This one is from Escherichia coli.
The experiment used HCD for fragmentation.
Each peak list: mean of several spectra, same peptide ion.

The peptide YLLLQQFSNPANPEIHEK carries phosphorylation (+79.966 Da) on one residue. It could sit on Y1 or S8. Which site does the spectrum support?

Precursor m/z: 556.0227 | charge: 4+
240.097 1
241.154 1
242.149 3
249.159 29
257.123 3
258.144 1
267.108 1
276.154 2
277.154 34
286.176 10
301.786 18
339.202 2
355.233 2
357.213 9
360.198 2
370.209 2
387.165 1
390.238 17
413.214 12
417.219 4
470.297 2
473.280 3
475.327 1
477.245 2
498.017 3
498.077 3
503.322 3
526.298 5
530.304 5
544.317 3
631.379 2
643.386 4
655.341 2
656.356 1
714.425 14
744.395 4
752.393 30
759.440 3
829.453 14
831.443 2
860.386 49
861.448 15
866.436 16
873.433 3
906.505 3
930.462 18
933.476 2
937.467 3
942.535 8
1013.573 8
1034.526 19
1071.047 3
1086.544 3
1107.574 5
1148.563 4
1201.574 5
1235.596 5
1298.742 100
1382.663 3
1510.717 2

The site is S8: YLLLQQFS[+79.9663]NPANPEIHEK. The fragment evidence, b(2) at 277.154, b(3) at 390.238 and b(4) at 503.322, agrees with S8 but not with Y1.

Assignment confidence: 0.99
Marked peaks: 276.154 (y(2)), 413.214 (y(3)), 526.298 (y(4)), 655.341 (y(5)), 752.393 (y(6)), 866.436 (y(7)), 937.467 (y(8)), 1034.526 (y(9)), 1148.563 (y(10)), 277.154 (b(2)), 390.238 (b(3)), 503.322 (b(4)), 631.379 (b(5)), 759.440 (b(6)), 906.505 (b(7)), 258.144 (y(2)-H2O), 249.159 (a(2)), 475.327 (a(4)), 355.233 (int LLQ), 370.209 (int LQQ), 477.245 (int PEIH)